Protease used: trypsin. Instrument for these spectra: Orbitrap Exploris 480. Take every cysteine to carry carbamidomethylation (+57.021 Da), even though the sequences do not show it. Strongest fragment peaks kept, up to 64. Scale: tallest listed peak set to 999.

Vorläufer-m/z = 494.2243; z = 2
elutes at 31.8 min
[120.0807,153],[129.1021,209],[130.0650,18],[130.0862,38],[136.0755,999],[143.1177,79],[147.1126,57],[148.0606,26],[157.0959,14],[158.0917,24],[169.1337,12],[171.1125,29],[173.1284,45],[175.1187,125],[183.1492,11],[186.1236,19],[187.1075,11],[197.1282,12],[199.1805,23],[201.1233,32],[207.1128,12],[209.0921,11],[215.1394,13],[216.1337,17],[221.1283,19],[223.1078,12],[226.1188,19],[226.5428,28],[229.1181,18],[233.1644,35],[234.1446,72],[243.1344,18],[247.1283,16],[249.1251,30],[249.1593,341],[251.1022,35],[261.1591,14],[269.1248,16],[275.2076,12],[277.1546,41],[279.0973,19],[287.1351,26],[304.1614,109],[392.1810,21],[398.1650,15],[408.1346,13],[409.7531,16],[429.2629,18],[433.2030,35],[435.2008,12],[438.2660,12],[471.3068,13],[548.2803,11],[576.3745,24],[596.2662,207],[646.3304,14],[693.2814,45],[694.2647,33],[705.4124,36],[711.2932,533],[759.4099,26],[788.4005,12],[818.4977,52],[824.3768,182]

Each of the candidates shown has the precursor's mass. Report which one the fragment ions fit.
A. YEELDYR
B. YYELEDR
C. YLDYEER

Best fit: C
Matched ions (b and y): 2 for A, 2 for B and 8 for C.

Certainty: very high
Peaks accounted for:
136.0755 → immonium Y
711.2932 → y5
249.1593 → a2
596.2662 → y4
824.3768 → y6
175.1187 → y1
304.1614 → y2
693.2814 → y5-H2O
277.1546 → b2
251.1022 → int(DY-CO)
433.2030 → y3
694.2647 → y5-NH3
201.1233 → int(LD-CO)
287.1351 → y2-NH3
158.0917 → y1-NH3
392.1810 → b3
279.0973 → int(DY)
229.1181 → int(LD)